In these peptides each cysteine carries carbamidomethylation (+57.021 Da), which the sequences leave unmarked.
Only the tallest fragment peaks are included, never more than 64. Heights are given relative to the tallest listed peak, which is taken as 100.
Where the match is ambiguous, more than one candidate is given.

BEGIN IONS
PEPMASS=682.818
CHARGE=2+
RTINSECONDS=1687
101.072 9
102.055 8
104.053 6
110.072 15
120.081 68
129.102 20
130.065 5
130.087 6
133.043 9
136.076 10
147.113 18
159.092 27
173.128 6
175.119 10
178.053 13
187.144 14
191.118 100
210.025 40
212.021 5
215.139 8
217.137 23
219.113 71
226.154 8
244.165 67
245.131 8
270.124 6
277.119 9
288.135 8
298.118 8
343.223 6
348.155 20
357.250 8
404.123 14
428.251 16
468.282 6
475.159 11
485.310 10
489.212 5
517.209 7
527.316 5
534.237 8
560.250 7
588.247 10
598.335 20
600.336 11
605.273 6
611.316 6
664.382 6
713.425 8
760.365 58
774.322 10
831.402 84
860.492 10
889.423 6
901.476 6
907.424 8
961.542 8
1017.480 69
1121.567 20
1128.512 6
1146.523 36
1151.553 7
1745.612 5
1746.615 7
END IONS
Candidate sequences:
* AFEWACDQLPK (0.99)
Modifications: only the fixed ones | Formula: C62H89N15O18S | Calculated mass: 1363.6231 Da | Explained intensity: 68% | Taxon: Acanthamoeba castellanii | Neutral mass: 1363.621 Da | Residues whose order the peaks leave open: A1-F2
Ion assignments: 101.072 = Imm-Q, 102.055 = Imm-E, 120.081 = Imm-F, 129.102 = y1-H2O, 130.087 = y1-NH3, 133.043 = Imm-C(cam), 147.113 = y1, 159.092 = Imm-W, 191.118 = a2, 219.113 = b2, 226.154 = y2-H2O, 244.165 = y2, 277.119 = FE internal, 348.155 = b3, 357.250 = y3, 404.123 = CDQ internal, 468.282 = y4-NH3, 475.159 = ACDQ internal, 485.310 = y4, 517.209 = CDQL internal, 534.237 = b4, 600.336 = y5, 605.273 = b5, 760.365 = y6, 831.402 = y7, 1017.480 = y8, 1128.512 = y9-H2O, 1146.523 = y9
Likely also present: MICTFSVVPSPK (2+, m/z 683.35): 245.131 = b2, 428.251 = y4, 527.316 = y5, 860.492 = y8, 961.542 = y9, 1121.567 = y10

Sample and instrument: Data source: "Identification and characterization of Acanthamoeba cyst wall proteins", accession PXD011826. Derived from Acanthamoeba castellanii str. Neff. For digestion, trypsin was used.